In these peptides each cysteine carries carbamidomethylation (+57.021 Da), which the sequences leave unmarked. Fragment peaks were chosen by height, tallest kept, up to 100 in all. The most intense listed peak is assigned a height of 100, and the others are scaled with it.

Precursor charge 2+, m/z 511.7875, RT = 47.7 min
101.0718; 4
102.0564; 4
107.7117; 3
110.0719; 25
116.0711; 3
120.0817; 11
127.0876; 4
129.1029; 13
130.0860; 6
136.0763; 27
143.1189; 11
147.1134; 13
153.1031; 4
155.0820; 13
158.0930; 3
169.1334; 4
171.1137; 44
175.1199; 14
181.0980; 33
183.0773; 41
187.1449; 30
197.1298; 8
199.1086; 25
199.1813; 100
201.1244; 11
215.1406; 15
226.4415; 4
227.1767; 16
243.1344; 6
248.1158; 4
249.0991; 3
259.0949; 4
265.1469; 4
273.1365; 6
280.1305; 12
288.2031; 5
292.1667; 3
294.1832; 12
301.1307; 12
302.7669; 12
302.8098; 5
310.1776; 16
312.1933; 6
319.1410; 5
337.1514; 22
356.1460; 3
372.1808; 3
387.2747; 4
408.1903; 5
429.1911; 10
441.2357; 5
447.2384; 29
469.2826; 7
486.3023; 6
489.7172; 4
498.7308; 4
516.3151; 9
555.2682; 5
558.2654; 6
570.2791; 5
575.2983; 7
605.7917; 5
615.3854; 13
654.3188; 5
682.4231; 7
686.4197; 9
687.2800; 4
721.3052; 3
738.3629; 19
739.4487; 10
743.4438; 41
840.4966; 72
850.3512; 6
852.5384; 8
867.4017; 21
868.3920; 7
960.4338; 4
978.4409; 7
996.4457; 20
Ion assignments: 175.1199 = y1 +R | 288.2031 = y2 +I | 387.2747 = y3 +V | 516.3151 = y4 +E | 615.3854 = y5 +V | 686.4197 = y6 +A | 743.4438 = y7 +G | 840.4966 = y8 +P | 469.2826 = y9++ +P | 183.0773 = b2 +(fo)-GP | 280.1305 = b3 +P | 337.1514 = b4 +G | 408.1903 = b5 +A | 158.0930 = y1-NH3 | 319.1410 = b4-H2O | 155.0820 = a2 | 102.0564 = E immonium
Plausible peptides:
* (fo)-GPPGAVEVIR (fairly high, 85%)
PTMs: formylation on the N-terminus; Molecular formula: C45H75N13O14; Theoretical neutral mass: 1021.5556 Da; Bonds covered: 9 of 9; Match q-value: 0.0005; Observed mass: 1021.560 Da

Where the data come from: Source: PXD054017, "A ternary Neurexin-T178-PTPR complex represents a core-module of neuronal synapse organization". Species listed for the study: Mus musculus and Rattus norvegicus. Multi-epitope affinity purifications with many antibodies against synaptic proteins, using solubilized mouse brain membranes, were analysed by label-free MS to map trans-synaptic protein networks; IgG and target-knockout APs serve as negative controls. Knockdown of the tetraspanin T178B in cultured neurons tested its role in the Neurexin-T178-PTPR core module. Digest: trypsin. The experiment used HCD for fragmentation.